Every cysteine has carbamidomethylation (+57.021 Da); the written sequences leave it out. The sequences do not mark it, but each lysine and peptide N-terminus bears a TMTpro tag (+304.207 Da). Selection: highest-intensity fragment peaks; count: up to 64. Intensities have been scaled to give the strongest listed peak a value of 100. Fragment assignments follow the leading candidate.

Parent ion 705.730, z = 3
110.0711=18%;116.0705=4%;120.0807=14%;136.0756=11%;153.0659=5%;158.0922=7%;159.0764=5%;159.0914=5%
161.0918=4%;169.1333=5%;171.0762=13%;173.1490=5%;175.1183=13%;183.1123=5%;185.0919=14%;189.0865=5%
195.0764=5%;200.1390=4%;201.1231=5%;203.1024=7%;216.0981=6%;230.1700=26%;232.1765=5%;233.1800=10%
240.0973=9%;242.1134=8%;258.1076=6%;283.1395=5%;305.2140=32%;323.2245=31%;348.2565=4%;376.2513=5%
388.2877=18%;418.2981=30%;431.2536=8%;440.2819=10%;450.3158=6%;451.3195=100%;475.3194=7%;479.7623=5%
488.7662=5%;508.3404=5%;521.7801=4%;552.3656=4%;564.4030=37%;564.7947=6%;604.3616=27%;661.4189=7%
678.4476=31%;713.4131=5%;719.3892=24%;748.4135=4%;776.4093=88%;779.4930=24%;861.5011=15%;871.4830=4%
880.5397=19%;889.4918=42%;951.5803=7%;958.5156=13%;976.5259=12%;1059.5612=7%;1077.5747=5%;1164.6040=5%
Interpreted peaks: y1 (451.3195) | y2 (564.4030) | y3 (678.4476) | y4 (779.4930) | y5 (880.5397) | y6 (951.5803) | b1 (418.2981) | b2 (475.3194) | b3 (604.3616) | b4 (719.3892) | b5 (776.4093) | b6 (889.4918) | b7 (976.5259) | b8 (1077.5747) | b9 (1164.6040) | y3-NH3 (661.4189) | b6-H2O (871.4830) | b7-H2O (958.5156) | b8-H2O (1059.5612) | a5 (748.4135) | a6 (861.5011) | int(SA) (159.0764) | int(ST-CO) (161.0918) | int(ST-H2O) (171.0762) | int(IS-H2O) (183.1123) | int(TT-H2O) (185.0919) | int(ST) (189.0865) | int(IS) (201.1231) | int(TT) (203.1024) | int(TN) (216.0981) | tag ion (305.2140)
Suggested sequence: IGQ(+0.98)DGISTSATTNLK (0.99)
Modified residues: deamidation on Q3; Molecular formula: C78[13C]14H157N19[15N]4O32; Theoretical neutral mass: 2114.1716 Da; Intensity explained: 68%; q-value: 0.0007; Protein: Apolipoprotein B-100 (APOB, P04114); Observed mass: 2114.168 Da; Order not shown by the fragments: none

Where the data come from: The biological source of the sample is Homo sapiens. The proteins were cleaved with trypsin. MS/MS on Orbitrap Exploris 480, fragmentation by HCD.